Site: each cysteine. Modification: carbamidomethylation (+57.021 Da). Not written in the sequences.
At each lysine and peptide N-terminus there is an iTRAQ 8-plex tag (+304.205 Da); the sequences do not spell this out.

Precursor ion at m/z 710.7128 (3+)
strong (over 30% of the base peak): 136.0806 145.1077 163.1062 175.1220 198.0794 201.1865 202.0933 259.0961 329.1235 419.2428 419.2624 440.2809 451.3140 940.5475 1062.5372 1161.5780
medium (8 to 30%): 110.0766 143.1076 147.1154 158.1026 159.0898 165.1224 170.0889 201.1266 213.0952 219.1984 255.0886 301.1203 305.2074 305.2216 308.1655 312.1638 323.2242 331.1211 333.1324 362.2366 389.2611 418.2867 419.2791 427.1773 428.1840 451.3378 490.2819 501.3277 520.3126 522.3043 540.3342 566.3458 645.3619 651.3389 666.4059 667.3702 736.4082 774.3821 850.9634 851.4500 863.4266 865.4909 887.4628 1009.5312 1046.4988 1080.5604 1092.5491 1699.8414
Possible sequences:
  LTFAQNAAASSIFDTLR | strong
PTMs: only the fixed ones; Chemical formula: C88[13C]7H152N25[15N]O29; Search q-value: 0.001; Observed mass: 2129.117 Da; Stretches of unproven order: T2-F3, A4-Q5, N6-A7, A9-S10, S11-I12, F13-L16
Peak annotations: 175.1220: y1; 305.2074: tag ion; 418.2867: b1; 501.3277: b2-H2O; 651.3389: y5; 666.4059: b3; 851.4500: y7; 865.4909: b5; 1009.5312: y9; 1062.5372: y10-H2O; 1080.5604: y10

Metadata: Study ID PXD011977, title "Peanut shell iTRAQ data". Sample species: Arachis hypogaea. Enzyme: trypsin. Tandem mass spectra were obtained on TripleTOF 5600.